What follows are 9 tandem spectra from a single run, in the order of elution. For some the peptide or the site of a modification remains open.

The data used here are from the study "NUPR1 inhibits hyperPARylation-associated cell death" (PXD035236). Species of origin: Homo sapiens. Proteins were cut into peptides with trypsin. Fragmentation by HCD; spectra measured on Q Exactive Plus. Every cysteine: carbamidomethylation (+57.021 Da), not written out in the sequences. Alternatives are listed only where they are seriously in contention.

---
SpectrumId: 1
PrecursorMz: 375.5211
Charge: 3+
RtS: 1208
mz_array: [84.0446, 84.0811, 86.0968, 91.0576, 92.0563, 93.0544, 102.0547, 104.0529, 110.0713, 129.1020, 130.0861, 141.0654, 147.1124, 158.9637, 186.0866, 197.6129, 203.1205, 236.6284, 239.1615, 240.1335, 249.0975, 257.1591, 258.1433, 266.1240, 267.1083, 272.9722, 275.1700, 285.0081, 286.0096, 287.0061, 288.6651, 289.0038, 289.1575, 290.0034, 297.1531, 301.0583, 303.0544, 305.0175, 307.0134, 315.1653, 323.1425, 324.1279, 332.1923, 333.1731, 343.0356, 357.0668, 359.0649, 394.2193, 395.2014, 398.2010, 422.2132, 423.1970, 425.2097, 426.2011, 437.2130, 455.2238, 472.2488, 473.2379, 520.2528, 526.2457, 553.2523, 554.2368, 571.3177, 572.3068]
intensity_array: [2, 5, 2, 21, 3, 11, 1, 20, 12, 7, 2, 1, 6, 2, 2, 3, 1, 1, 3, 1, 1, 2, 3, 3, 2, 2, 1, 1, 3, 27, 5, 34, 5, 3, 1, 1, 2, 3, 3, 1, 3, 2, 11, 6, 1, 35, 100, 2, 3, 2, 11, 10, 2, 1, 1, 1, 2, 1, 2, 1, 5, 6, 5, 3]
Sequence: no confident match

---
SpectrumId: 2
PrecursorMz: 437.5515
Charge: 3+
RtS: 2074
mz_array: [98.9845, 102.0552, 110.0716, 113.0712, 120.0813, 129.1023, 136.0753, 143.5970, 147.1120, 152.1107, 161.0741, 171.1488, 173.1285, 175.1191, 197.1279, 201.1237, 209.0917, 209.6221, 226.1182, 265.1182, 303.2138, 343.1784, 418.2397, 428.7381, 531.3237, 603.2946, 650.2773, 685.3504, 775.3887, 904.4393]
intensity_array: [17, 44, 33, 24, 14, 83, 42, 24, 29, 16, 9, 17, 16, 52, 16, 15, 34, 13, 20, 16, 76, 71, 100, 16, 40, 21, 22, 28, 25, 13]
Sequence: no peptide assigned

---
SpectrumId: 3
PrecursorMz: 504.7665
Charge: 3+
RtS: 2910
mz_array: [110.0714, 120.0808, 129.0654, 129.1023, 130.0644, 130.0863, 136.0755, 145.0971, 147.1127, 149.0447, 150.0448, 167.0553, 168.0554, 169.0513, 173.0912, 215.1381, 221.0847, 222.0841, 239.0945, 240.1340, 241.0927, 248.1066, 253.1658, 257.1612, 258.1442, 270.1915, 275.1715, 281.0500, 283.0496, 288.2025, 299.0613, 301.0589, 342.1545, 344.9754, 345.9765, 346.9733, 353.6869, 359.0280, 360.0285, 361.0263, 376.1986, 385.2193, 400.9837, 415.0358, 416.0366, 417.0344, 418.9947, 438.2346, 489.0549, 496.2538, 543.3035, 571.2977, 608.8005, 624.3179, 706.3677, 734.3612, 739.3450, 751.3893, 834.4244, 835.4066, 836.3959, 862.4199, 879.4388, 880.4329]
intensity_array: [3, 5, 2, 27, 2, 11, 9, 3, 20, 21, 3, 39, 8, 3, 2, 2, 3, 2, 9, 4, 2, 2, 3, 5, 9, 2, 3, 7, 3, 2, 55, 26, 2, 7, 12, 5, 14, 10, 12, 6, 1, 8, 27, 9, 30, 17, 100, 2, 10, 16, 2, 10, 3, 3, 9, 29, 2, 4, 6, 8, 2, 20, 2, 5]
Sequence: no peptide assigned

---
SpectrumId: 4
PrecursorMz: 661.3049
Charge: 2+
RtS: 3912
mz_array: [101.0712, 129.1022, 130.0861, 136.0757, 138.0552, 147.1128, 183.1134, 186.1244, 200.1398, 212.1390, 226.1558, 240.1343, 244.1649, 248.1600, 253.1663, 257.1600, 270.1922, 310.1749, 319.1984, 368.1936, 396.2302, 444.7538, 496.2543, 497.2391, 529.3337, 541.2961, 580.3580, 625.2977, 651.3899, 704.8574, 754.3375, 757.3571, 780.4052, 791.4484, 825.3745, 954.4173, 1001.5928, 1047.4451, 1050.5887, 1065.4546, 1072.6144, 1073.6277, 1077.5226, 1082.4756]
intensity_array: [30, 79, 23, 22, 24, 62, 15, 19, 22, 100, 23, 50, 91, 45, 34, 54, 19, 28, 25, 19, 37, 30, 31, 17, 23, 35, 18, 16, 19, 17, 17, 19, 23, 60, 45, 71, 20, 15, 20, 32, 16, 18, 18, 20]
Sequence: not identified
Part of the spectrum fits: LRPVNPNPLATK (2+), giving y1+ 147.1128, y2+ 248.1600, b2+ 270.1922, y3+ 319.1984, y5+ 529.3337, b5+ 580.3580, b7+ 791.4484, b9+ 1001.5928, y10+ 1050.5887

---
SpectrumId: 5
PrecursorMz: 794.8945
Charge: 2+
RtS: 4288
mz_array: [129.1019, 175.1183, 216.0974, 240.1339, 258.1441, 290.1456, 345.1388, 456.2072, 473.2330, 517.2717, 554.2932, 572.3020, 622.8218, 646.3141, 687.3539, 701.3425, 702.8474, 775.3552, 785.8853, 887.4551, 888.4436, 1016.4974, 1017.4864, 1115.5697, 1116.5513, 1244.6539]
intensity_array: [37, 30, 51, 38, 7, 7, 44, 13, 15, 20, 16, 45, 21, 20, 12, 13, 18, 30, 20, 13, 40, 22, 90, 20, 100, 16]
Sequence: no confident match
Part of the spectrum fits: TNEKVELQELNDR (2+), giving y1+ 175.1183, b2+ 216.0974, y2+ 290.1456, b3+ 345.1388, b4+ 473.2330, y4+ 517.2717, b5+ 572.3020, y5+ 646.3141, b6+ 701.3425, y7+ 887.4551, y8+ 1016.4974, y9+ 1115.5697

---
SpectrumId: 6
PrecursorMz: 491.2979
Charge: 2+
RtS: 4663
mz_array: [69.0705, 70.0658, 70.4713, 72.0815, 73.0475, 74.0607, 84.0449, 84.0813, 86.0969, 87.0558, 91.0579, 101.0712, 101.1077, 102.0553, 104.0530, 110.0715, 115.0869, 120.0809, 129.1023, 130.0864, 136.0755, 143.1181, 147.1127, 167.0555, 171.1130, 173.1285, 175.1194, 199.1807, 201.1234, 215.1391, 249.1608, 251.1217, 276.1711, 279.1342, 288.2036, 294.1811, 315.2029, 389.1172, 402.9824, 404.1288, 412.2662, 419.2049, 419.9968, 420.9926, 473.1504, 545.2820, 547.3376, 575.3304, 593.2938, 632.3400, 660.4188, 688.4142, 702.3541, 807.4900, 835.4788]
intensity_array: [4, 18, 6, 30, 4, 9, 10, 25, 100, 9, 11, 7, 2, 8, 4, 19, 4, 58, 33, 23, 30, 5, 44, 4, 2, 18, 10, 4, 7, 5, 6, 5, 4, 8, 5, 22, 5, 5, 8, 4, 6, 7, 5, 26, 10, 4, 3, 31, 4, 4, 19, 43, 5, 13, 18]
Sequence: RIAAYLFK (0.65) or anything else (0.35)
Fragment annotation: imm(K-NH3) 84.0813, imm(L/I) 86.0969, imm(K) 101.1077, imm(F) 120.0809, y1-H2O+ 129.1023, y1-NH3+ 130.0864, imm(Y) 136.0755, y1+ 147.1127, y2-H2O+ 276.1711, y2+ 294.1811, b4+ 412.2662, a5+ 547.3376, b5+ 575.3304, a6+ 660.4188, b6+ 688.4142, a7+ 807.4900, b7+ 835.4788

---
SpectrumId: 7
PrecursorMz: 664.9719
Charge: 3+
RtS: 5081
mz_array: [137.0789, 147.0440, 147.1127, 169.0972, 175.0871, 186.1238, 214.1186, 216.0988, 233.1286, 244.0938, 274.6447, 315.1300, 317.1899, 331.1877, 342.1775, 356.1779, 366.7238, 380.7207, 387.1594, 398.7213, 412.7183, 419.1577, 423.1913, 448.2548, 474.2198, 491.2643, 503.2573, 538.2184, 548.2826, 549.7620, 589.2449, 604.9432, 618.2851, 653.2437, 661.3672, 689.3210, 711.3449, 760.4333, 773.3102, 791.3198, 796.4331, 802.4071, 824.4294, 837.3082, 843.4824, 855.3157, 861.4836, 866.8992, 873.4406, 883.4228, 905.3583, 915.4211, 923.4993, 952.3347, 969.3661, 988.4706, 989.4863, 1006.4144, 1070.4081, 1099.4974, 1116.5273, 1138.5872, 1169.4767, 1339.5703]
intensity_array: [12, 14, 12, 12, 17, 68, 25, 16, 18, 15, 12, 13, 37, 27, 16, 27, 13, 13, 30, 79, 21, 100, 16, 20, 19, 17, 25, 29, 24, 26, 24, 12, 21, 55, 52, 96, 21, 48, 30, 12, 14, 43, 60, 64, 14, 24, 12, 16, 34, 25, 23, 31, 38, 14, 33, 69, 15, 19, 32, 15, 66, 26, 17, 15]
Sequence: none found

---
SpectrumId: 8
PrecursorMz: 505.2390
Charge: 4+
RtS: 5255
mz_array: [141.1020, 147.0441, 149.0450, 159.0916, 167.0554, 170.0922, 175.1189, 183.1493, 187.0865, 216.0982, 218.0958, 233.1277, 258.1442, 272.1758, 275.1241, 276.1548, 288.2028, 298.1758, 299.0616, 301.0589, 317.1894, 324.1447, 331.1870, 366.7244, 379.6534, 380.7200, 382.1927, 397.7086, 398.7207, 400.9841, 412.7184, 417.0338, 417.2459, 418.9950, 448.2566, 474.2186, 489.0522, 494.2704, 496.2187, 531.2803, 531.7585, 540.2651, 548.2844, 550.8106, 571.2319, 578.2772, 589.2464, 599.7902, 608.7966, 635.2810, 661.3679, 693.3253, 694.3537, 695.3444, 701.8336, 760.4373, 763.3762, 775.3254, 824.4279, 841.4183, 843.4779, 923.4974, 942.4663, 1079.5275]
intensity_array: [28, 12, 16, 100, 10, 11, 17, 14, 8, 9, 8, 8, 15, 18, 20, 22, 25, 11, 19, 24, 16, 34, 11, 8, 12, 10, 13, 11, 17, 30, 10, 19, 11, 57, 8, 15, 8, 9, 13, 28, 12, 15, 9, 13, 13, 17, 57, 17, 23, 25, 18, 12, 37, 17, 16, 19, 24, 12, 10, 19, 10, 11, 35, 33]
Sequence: unidentified

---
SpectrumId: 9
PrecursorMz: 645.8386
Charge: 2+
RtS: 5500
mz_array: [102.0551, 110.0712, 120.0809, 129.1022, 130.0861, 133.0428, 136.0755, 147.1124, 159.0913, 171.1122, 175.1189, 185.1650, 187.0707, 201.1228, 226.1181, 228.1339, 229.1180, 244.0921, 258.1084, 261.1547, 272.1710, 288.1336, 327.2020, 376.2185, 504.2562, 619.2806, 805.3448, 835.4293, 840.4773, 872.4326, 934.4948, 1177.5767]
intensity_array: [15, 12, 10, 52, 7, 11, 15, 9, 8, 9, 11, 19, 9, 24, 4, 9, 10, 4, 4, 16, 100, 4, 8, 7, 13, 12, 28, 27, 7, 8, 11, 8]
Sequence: LGGEVSCLVAGTK (0.98)
Fragment annotation: imm(E) 102.0551, y1-H2O+ 129.1022, y1-NH3+ 130.0861, imm(C(cam)) 133.0428, y1+ 147.1124, b2+ 171.1122, b3+ 228.1339, y4+ 376.2185, y8+ 835.4293, y9+ 934.4948, y12+ 1177.5767